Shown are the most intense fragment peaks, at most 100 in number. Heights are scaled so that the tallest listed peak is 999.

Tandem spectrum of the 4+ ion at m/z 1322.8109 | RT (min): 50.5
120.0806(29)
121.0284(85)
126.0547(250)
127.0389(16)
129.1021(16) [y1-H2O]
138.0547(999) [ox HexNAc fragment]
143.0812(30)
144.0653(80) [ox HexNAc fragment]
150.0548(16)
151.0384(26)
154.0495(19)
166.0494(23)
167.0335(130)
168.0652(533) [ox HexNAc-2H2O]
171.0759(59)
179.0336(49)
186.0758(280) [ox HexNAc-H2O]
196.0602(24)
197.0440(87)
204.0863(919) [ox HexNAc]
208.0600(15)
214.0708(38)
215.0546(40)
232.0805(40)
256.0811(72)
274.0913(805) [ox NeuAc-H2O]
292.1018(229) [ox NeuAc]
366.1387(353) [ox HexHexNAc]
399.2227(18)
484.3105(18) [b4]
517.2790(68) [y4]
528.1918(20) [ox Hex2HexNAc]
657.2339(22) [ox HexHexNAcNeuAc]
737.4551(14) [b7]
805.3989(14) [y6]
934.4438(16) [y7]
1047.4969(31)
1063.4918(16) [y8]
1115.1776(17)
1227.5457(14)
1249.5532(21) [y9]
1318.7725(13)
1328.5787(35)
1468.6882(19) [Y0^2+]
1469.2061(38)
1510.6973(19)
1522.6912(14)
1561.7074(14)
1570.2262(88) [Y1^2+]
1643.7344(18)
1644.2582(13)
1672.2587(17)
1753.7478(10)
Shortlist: {"LKELPGVC[+57.0215]NETMMALWEEC[+57.0215]KPC[+57.0215]LK, glycosylated (about 2352 Da of glycan, composition uncertain)": 0.90}

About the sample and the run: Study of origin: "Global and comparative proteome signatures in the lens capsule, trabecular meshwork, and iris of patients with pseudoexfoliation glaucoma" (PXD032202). This one is from Homo sapiens. Tissue lysed in guanidine-HCl, reduced with TCEP, alkylated with iodoacetamide, trypsin digested, C18 cleanup; EASY-nLC 1000 nanoLC (90 min gradient) on Q Exactive, top10 HCD DDA, label-free. Sample conditions: clinical group: pseudoexfoliation glaucoma. Proteins were digested with trypsin. MS instrument: Q Exactive | fragmentation: HCD.